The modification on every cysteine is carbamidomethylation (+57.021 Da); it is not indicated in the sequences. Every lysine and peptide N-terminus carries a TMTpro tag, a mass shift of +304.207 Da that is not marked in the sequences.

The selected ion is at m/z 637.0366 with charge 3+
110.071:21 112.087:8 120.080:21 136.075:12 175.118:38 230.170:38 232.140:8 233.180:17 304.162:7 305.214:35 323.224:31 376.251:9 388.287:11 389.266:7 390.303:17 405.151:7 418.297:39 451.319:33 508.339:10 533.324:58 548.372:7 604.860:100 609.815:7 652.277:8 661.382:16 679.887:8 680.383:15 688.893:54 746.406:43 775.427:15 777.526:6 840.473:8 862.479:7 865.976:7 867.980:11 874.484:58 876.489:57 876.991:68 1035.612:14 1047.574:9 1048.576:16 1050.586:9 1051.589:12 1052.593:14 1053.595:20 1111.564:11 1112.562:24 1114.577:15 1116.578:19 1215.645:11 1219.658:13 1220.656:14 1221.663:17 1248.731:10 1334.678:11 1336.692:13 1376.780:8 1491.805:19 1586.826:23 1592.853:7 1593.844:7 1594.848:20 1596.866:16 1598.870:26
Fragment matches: 175.118 -> y1 +R, 232.140 -> y2 +G, 777.526 -> y4 +LK, 389.266 -> y4++, 1035.612 -> y6 +EE, 1248.731 -> y8 +NV, 1376.780 -> y9 +Q, 688.893 -> y9++, 1491.805 -> y10 +D, 746.406 -> y10++, 418.297 -> b1 +I, 533.324 -> b2 +D, 661.382 -> b3 +Q, 775.427 -> b4 +N, 679.887 -> y9-H2O++, 680.383 -> y9-NH3++, 1114.577 -> b7-H2O, 390.303 -> a1, 112.087 -> imm R-NH3, 305.214 -> cleaved tag
Possible sequences:
- IDQNVEELKGR - 0.99
Modifications: only the fixed ones
Elemental formula: C70[13C]14H143N19[15N]4O26
Bond coverage: 8 of 10
Organism: Homo sapiens
Precursor neutral mass: 1908.088 Da

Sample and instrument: The sample under study is from Homo sapiens. The enzyme used for digestion was trypsin. These are HCD spectra acquired on Orbitrap Exploris 480.